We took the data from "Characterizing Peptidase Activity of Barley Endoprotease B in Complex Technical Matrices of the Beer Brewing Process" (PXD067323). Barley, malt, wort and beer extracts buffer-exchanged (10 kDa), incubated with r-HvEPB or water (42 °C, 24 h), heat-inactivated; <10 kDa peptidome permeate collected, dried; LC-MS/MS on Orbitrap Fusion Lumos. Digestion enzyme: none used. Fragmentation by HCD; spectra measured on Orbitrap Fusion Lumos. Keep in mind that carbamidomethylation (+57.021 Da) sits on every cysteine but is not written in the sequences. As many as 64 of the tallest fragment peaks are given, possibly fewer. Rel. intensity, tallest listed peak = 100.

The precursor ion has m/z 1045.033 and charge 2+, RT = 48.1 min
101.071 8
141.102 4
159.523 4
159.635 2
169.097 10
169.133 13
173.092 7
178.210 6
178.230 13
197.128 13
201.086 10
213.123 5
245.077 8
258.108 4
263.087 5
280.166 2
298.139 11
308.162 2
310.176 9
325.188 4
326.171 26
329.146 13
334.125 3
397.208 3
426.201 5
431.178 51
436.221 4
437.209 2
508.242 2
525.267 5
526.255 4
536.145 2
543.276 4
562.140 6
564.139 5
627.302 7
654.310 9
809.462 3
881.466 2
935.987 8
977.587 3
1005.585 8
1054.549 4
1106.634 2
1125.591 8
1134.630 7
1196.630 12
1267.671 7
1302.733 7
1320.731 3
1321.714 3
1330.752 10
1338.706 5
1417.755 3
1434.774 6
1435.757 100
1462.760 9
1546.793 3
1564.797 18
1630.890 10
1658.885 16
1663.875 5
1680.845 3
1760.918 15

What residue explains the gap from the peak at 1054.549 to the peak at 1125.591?
The match is alanine (A): gap 71.042, residue mass 71.037.

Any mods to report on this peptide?
No, nothing to report.

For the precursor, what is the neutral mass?
2088.051 Da, i.e. (m/z − 1.00728) × 2.

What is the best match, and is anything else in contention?
AEQPVEPAAAATRGLPVPAED (confidence 99%)

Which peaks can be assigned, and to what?
  101.07 Q immonium
  141.10 internal PA-CO
  169.10 internal PA
  169.13 internal PV-CO
  173.09 a_2
  197.13 internal PV
  201.09 b_2
  245.08 y_2-H2O
  258.11 internal EQ
  263.09 y_2
  298.14 internal EPA
  308.16 internal PVE-H2O
  325.19 internal QPV
  326.17 internal PVE
  329.15 b_3
  334.13 y_3
  397.21 internal VEPA
  426.20 b_4
  431.18 y_4
  508.24 b_5-NH3
  525.27 b_5
  627.30 y_6
  654.31 b_6
  935.99 y_19-H2O²⁺
  1054.55 y_10
  1125.59 y_11
  1196.63 y_12
  1267.67 y_13
  1338.71 y_14
  1417.76 y_15-H2O
  1434.77 a_15
  1435.76 y_15
  1462.76 b_15
  1546.79 y_16-H2O
  1564.80 y_16
  1630.89 a_17
  1658.89 b_17
  1663.88 y_17
  1760.92 y_18